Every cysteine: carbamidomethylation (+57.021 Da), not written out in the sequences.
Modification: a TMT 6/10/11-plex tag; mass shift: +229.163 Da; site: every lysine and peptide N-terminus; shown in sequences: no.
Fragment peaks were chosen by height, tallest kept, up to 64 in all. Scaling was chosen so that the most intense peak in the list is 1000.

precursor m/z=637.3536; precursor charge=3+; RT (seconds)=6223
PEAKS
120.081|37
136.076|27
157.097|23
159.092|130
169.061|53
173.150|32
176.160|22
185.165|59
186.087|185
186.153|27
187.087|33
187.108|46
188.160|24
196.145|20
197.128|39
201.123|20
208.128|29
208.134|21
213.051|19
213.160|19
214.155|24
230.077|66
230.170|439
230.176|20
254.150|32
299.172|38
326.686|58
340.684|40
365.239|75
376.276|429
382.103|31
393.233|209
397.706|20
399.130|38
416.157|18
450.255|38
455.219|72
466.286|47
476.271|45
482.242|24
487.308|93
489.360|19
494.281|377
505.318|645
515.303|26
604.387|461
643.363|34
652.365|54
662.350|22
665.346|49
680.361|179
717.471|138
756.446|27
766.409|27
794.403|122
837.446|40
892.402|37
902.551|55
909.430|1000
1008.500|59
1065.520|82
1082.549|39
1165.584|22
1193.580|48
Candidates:
* YTWNDVGQLVEK 0.99
Mods: only the fixed ones; Chemical formula: C82[13C]8H138N18[15N]2O25; Cleavages seen: 11 of 11; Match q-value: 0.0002; Protein: Glycogen debranching enzyme (AGL, P35573); Precursor neutral mass: 1909.039 Da; Residues the ladder does not order: none
Peak labels:
909.43	b5
505.32	y2
604.39	y3
230.17	cleaved tag
376.28	y1
494.28	b2
393.23	b1
186.09	int GQ
680.36	b3
717.47	y4
159.09	immonium W
794.40	b4
487.31	y2-H2O
1065.52	b7
365.24	a1
230.08	int ND
185.17	int LV-CO
1008.50	b6
902.55	y6
652.37	a3
1193.58	b8
466.29	a2
476.27	b2-H2O
299.17	int GQL
892.40	b5-NH3
766.41	a4
136.08	immonium Y
157.10	int VG
1165.58	a8
662.35	b3-H2O
213.16	int LV
416.16	int WND

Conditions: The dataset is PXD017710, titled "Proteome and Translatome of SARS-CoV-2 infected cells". The sample was obtained from Homo sapiens. Experimental condition: run type: fraction series; material: cells; fraction: 5. The digestion used trypsin. Instrument and fragmentation method: Q Exactive HF, HCD.